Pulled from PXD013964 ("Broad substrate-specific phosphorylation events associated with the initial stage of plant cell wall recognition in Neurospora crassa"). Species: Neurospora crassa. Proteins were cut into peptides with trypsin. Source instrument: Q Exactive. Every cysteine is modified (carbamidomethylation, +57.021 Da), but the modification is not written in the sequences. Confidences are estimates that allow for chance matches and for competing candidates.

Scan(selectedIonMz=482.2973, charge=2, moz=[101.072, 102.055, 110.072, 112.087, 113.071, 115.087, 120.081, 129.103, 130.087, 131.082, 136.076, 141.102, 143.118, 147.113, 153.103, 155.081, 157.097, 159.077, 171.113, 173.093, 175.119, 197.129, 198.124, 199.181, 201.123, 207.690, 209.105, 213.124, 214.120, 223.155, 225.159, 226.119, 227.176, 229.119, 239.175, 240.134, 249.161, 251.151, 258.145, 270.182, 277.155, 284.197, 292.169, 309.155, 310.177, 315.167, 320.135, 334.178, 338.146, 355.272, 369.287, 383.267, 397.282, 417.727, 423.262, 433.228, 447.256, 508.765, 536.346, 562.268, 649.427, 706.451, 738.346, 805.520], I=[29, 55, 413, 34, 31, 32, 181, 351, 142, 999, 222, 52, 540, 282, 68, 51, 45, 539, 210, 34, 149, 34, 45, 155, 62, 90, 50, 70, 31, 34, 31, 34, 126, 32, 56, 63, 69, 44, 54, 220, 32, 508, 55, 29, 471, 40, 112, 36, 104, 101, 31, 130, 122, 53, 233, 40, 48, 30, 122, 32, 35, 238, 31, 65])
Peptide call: SAVGIIIYK, secure
Modifications: none; Mass error: -0.0 ppm; Matched intensity: 71%; Cleavages seen: 7 of 8; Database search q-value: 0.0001; Protein: Ribosomal protein Srp1 (NCU01948, Q7SDY8); Position in protein: 70-78; Taxon: Neurospora crassa
Assignments: y1 +K at 147.11; y2 +Y at 310.18; y3 +I at 423.26; y4 +I at 536.35; y5 +I at 649.43; y6 +G at 706.45; y7 +V at 805.52; b2 +SA at 159.08; b3 +V at 258.15; b4 +G at 315.17; y1-H2O at 129.10; y1-NH3 at 130.09; b3-H2O at 240.13; a2 at 131.08; int(AV-CO) at 143.12; int(VG) at 157.10; int(AV) at 171.11; int(II-CO) at 199.18; int(II) at 227.18; int(IY-CO) at 249.16; int(VGI) at 270.18; int(IY) at 277.16; int(GII) at 284.20; int(VGII) at 383.27; int(GIII) at 397.28; Imm-Y at 136.08